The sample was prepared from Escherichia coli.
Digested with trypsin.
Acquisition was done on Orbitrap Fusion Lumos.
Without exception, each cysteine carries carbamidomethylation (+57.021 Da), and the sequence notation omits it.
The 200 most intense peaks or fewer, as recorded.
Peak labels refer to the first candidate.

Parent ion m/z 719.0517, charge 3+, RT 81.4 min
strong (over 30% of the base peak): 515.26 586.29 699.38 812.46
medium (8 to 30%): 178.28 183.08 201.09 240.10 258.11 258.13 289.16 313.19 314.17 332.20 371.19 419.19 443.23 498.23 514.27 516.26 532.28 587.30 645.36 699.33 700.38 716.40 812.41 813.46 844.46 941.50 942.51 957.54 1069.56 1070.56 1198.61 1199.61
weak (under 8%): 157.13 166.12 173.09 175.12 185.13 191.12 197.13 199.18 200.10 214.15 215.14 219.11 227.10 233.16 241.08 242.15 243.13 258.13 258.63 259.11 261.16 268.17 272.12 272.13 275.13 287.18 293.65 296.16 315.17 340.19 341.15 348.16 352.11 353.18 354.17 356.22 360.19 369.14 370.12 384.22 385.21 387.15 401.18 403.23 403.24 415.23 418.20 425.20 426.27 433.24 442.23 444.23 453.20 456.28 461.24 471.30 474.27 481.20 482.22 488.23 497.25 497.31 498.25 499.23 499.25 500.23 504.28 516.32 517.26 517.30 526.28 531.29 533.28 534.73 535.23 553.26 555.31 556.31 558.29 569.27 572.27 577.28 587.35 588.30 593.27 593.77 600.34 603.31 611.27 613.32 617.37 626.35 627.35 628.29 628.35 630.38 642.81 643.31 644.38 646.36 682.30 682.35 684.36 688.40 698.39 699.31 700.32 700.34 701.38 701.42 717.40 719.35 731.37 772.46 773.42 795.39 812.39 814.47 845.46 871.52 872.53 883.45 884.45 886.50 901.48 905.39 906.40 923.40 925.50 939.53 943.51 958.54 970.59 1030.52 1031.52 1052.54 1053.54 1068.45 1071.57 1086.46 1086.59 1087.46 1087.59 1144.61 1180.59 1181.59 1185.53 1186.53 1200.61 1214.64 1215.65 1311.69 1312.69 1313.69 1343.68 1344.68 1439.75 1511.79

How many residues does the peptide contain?
A total of 19 residues.

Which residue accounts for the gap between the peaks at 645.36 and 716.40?
For a gap of 71.04, the match is alanine (A), with residue mass 71.04.

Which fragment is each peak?
  157.13 int AI-28
  173.09 a2
  175.12 y1
  183.08 b2-18
  185.13 int AI
  191.12 int FA-28
  200.10 int AQ
  201.09 b2
  214.15 int QI-28
  215.14 int IE-28
  219.11 int FA
  227.10 int PE
  233.16 int IF-28
  240.10 int EQ-18
  242.15 int QI
  243.13 int IE
  258.11 int EQ
  258.13 y4(2+)
  258.63 y4(2+) M+1
  261.16 int IF
  272.13 y2-17
  289.16 y2
  293.65 y5(2+)
  296.16 b3-18
  313.19 int LAQ
  314.17 b3
  315.17 b3 M+1
  332.20 int AIF
  341.15 int PEN
  353.18 int QIE-18
  356.22 int ELI
  369.14 int EQE-18
  371.19 int QIE
  384.22 int ALAQ
  387.15 int EQE
  401.18 y3-17
  403.23 int AIFA
  418.20 y3
  426.27 int LAQI
  433.24 a4
  442.23 int AQIE
  443.23 b4-18
  444.23 b4-18 M+1
  461.24 b4
  497.25 y4-18
  498.23 y4-17
  498.25 y4-18 M+1
  499.23 y4-17 M+1
  499.25 int QIEQ
  500.23 int IEQE
  504.28 a5
  514.27 b5-18
  515.26 y4
  516.26 y4 M+1
  517.26 y4 M+2
  526.28 y9-18(2+)
  532.28 b5
  533.28 b5 M+1
  569.27 y5-17
  586.29 y5
  587.30 y5 M+1
  588.30 y5 M+2
  617.37 a6
  627.35 b6-18
  628.35 b6-18 M+1
  645.36 b6
  646.36 b6 M+1
  682.35 y6-17
  688.40 a7
  698.39 b7-18
  699.38 y6
  700.38 y6 M+1
  701.38 y6 M+2
  716.40 b7
  717.40 b7 M+1
  812.46 y7
  813.46 y7 M+1
  814.47 y7 M+2
  844.46 b8
  845.46 b8 M+1
  939.53 b9-18
  941.50 y8
  942.51 y8 M+1
  943.51 y8 M+2
  957.54 b9
  958.54 b9 M+1
  1052.54 y9-17
  1053.54 y9-17 M+1
  1069.56 y9
  1070.56 y9 M+1
  1071.57 y9 M+2
  1086.59 b10
  1087.59 b10 M+1
  1180.59 y10-18
  1181.59 y10-17
  1198.61 y10
  1199.61 y10 M+1
  1200.61 y10 M+2
  1214.64 b11
  1215.65 b11 M+1
  1311.69 y11
  1312.69 y11 M+1
  1313.69 y11 M+2
  1343.68 b12
  1344.68 b12 M+1
  1439.75 y12

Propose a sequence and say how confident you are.
EAIFALAQIEQELIAPENR
Certainty: 99%